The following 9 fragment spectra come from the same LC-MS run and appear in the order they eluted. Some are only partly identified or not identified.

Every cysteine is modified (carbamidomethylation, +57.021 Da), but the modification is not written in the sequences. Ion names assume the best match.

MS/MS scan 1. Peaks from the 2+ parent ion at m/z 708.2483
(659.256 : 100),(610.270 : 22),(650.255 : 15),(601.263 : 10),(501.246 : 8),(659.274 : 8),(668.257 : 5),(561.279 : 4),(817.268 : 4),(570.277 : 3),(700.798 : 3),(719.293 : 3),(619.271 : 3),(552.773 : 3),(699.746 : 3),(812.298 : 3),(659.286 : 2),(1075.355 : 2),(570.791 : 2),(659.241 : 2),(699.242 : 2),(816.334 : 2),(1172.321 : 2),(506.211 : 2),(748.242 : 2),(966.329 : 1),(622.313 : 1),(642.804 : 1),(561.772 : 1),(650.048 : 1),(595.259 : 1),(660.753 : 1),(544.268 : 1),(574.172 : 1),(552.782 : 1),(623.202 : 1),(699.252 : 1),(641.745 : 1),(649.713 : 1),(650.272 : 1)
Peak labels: y4 (501.246), b4-98 (506.211), b6-98 (650.272), precursor-98^2 (659.256), precursor-18^2 (699.242), precursor-18^2 13C (699.746), b6 (748.242), y7 (812.298), b7-98 (817.268), y9-17 (1075.355), b9 (1172.321)
Proposed peptides:
1) RS(ph)LS(ph)GSS(ph)PCPK	55%

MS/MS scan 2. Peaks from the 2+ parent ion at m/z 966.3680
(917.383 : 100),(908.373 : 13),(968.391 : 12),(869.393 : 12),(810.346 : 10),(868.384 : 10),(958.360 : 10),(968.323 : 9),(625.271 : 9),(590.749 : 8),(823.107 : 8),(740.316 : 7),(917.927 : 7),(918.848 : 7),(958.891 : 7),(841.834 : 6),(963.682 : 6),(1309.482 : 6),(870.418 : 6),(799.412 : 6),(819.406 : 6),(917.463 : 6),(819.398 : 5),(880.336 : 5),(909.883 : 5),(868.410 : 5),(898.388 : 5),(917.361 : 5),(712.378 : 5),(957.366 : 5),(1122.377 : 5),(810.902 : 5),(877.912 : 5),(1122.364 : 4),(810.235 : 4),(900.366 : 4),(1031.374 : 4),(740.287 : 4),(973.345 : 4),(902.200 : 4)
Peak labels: no ion series assigned
Proposed peptides: no confident match

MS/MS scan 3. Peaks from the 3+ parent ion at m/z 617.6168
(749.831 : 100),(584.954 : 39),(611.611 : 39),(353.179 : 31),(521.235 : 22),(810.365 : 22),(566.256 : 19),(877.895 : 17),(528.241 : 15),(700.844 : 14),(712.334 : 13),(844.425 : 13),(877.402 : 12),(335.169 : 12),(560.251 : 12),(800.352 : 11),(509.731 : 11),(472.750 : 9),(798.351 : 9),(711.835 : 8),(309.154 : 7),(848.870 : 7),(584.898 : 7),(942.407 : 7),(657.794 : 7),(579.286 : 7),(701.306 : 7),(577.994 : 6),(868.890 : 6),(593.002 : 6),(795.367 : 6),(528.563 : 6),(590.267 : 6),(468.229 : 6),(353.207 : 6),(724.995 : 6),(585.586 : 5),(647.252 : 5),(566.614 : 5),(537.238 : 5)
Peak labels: b4-18 (335.169), b4 (353.179), y10^2 (521.235), y17^3 (566.256), precursor-98^3 (584.954), precursor-18^3 (611.611), y13^2 (657.794), y15-98^2 (700.844), y14^2 (701.306), b16-18^2 (711.835), b16-17^2 (712.334), y15^2 (749.831), y7 (798.351), y16^2 (800.352), b9 (810.365), y9-98 (844.425), y17^2 (848.870), y18-17^2 (868.890), y18^2 (877.402), y9 (942.407)
Proposed peptides:
1) PGPTPSGTN(deam)VGSSGRSPS(ph)K	80%

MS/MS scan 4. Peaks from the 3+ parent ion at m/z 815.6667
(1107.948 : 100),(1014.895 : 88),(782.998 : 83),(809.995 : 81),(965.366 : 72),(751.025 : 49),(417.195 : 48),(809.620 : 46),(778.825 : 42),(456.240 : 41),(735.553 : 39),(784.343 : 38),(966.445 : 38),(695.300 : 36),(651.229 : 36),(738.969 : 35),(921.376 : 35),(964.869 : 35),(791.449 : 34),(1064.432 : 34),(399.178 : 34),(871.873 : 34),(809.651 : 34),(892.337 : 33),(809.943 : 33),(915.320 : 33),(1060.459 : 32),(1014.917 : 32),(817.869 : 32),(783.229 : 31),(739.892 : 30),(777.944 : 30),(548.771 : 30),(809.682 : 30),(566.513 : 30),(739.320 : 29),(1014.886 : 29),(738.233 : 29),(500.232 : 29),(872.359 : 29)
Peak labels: b4 (417.195), b5-18 (500.232), y20^3 (738.969), precursor-98^3 (782.998), precursor-18^3 (809.651), precursor-17^3 (809.995), y16-98^2 (871.873), y15^2 (892.337), y7 (921.376), y18^2 (1014.895), y19^2 (1064.432), y20^2 (1107.948)
Proposed peptides:
1) TESVTSGPMSPEGS(ph)PS(ph)KS(ph)PSKK	10%
2) TESVTSGPMSPEGS(ph)PSKS(ph)PS(ph)KK	10%
3) TESVTSGPMS(ph)PEGS(ph)PSKS(ph)PSKK	10%

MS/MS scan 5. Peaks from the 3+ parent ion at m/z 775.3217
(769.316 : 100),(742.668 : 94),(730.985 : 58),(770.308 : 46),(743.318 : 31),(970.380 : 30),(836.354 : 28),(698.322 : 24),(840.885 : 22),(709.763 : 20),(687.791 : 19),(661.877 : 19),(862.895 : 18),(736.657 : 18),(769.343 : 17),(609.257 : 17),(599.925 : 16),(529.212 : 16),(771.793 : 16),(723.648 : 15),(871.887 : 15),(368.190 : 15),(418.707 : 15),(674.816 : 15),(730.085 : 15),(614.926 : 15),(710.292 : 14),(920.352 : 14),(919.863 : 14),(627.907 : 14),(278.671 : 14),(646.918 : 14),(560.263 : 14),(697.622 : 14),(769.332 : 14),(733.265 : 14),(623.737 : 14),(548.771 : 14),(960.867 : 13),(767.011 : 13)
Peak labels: no ion series assigned
Proposed peptides: not identified

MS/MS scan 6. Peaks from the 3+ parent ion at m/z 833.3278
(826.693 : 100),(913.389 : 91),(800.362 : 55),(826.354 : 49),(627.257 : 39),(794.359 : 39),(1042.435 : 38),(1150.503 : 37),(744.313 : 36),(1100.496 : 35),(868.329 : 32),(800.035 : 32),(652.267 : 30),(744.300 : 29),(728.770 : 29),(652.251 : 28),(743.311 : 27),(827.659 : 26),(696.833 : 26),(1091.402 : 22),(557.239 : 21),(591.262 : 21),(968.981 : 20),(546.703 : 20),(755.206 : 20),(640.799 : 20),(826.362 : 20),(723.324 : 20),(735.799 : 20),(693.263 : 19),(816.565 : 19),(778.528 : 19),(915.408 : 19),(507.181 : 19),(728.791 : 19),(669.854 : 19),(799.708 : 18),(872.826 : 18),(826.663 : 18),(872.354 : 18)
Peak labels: y10^2 (557.239), y5 (627.257), b5 (652.267), b12^2 (693.263), b13^2 (728.770), b14-98^2 (744.300), precursor-17^3 (827.659), b7 (868.329), y8 (913.389), y9 (1042.435)
Proposed peptides:
1) RAS(ph)WASEN(deam)GETDAEGTQMT(ph)PAK	45%

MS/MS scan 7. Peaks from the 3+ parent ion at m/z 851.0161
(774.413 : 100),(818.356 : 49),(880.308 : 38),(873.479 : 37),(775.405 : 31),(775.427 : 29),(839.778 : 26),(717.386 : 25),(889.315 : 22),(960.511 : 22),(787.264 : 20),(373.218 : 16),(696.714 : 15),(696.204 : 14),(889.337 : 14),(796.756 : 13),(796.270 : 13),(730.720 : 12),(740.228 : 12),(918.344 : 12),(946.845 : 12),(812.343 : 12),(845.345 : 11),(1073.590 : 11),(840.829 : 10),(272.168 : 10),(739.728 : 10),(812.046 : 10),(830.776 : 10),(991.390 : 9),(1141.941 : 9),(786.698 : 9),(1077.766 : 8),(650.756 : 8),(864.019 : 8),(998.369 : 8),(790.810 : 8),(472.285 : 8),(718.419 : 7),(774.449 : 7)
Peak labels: y2 (272.168), y3 (373.218), y4 (472.285), b10^2 (696.204), y7 (717.386), b11-18^2 (730.720), b11^2 (739.728), b11^2 13C (740.228), y8 (774.413), b12-18^2 (787.264), b12^2 (796.270), precursor-98^3 (818.356), b13-18^2 (830.776), b13^2 (839.778), precursor-17^3 (845.345), y9 (873.479), b14-18^2 (880.308), b14^2 (889.315), y10 (960.511), b18-98^2 (991.390), y11 (1073.590)
Proposed peptides:
1) KRTS(ph)S(ph)TCS(ph)NESLSVGGTSVTPR	20%
2) KRT(ph)SS(ph)TCS(ph)NESLSVGGTSVTPR	10%
3) KRT(ph)S(ph)STCS(ph)NESLSVGGTSVTPR	10%
4) KRTSS(ph)T(ph)CS(ph)NESLSVGGTSVTPR	10%

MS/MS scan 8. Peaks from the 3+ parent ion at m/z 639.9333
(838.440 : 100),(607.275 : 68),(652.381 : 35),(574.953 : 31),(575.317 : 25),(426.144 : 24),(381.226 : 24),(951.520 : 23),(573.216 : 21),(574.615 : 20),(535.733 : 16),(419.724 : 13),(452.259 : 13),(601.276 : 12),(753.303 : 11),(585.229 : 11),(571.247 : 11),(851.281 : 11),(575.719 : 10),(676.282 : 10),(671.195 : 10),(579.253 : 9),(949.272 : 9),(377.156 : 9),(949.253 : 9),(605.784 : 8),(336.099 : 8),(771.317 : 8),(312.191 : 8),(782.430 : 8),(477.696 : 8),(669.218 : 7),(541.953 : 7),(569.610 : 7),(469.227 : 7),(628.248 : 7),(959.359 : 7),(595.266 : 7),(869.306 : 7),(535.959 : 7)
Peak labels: internal PTL (312.191), b5-98^2 (336.099), y3 (381.226), y8^2 (419.724), y4 (452.259), y11^2 (575.317), precursor-98^3 (607.275), b11-98^2 (628.248), y6 (652.381), b5-98 (671.195), y8 (838.440), b7-98 (869.306), b7-18 (949.253), y9 (951.520)
Proposed peptides:
1) T(ph)RS(ph)PS(ph)PTLGESLAPHK	90%
Formula: C72H123N22O33P3 | Precursor error: -2.9 ppm | Residues the ladder does not order: T1-S5, P6-T7, G9-E10, S11-L12, P14-K16

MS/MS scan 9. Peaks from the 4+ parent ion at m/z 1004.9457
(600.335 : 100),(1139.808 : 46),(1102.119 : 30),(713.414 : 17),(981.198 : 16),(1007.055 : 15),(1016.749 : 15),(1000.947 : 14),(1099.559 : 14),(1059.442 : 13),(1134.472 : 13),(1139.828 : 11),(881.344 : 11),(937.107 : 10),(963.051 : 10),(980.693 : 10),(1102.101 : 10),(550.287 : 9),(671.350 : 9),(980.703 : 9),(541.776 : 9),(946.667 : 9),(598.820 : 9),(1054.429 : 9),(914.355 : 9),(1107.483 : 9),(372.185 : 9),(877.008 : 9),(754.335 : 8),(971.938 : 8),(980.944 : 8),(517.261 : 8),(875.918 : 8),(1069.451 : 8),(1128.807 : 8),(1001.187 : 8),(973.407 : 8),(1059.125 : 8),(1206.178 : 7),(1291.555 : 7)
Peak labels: y9-17^2 (541.776), y9^2 (550.287), y5 (600.335), y11^2 (671.350), y6 (713.414), b13^2 (754.335), b26^3 (973.407), y9 (1099.559), b29^3 (1102.119), b30^3 (1139.808)
Proposed peptides:
1) LKN(deam)GFPHPEPDCNPSEAASEESNS(ph)EIEQEIPVEQK	25%
2) LKNGFPHPEPDCNPSEAASEESNS(ph)EIEQEIPVEQK via the M+1 peak	5%
3) LKNGFPHPEPDCNPSEAAS(ph)EESNSEIEQEIPVEQK via the M+1 peak	5%
4) LKNGFPHPEPDCNPS(ph)EAASEESNSEIEQEIPVEQK via the M+1 peak	5%

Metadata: The sample was obtained from Homo sapiens. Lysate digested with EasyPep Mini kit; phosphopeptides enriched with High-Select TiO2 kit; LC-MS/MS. Sample details: strain: HEK293T; material: cell lysate; extract: TiO2 phosphopeptide enrichment; genotype: GFP only (control). Protease: trypsin.